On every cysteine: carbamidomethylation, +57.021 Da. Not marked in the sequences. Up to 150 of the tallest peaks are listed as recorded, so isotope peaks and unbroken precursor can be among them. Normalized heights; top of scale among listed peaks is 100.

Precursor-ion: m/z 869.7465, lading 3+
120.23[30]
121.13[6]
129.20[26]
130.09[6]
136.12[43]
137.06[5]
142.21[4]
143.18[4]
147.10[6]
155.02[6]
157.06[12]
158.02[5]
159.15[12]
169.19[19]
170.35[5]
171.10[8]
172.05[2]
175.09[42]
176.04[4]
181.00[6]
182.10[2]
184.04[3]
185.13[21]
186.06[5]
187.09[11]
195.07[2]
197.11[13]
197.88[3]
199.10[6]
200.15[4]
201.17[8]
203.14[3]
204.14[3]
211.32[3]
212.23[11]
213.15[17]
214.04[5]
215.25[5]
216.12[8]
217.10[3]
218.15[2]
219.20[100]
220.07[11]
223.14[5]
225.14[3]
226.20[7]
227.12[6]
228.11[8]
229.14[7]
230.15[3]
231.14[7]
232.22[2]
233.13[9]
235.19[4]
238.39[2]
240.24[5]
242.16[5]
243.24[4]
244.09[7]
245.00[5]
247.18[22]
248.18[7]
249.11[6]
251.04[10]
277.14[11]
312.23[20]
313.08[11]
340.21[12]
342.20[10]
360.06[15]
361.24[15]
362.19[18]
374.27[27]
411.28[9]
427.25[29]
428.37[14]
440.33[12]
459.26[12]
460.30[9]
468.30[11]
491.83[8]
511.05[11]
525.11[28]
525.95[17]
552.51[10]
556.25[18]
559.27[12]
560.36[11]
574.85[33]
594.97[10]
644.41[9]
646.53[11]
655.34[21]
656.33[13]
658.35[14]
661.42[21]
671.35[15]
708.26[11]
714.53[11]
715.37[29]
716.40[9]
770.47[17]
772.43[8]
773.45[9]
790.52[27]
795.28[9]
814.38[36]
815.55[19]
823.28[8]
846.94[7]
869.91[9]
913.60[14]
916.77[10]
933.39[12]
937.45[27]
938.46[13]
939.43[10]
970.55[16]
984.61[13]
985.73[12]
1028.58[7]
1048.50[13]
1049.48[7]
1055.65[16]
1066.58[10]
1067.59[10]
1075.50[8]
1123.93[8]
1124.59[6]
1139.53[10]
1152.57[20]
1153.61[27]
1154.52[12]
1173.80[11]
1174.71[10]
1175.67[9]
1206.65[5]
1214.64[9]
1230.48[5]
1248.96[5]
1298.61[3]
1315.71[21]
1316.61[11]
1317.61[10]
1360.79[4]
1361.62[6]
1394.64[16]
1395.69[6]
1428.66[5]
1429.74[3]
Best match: FVDPVDDEVYLYSQFETADAKR
ID confidence: high, 99%
PTMs: none
Chemical formula: C118H171N27O40
Precursor mass error: +0.0 ppm
Bond coverage: 12 of 21
Stretches of unproven order: F1-V2, V5-Y10, S13-Q14, A18-D19, A20-K21
Fragment assignments: 136.12 Y immonium | 175.09 y1 | 219.20 a2 | 247.18 b2 | 362.19 b3 | 374.27 y3 | 459.26 b4 | 560.36 y5 | 655.34 b6-H2O | 658.35 y11²⁺ | 661.42 y6 | 773.45 y7-NH3 | 790.52 y7 | 937.45 y8 | 938.46 y8 iso1 | 1048.50 y9-NH3 | 1049.48 y9-NH3 iso1 | 1152.57 y10 | 1298.61 y11-NH3 | 1315.71 y11 | 1316.61 y11 iso1 | 1428.66 y12 | 1429.74 y12 iso1

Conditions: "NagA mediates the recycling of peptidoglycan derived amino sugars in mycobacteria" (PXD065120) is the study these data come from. Species: Mycolicibacterium smegmatis. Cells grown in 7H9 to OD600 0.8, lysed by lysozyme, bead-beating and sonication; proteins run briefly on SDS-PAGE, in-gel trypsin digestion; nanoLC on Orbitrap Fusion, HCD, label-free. The sample: material: whole cells; medium: Middlebrook 7H9; time: mid-exponential phase (OD600 0.8); genotype: nagA deletion mutant. Digestion was done with trypsin. The mass spectrometer was Orbitrap Fusion. Fragment tolerance: 0.5 m/z.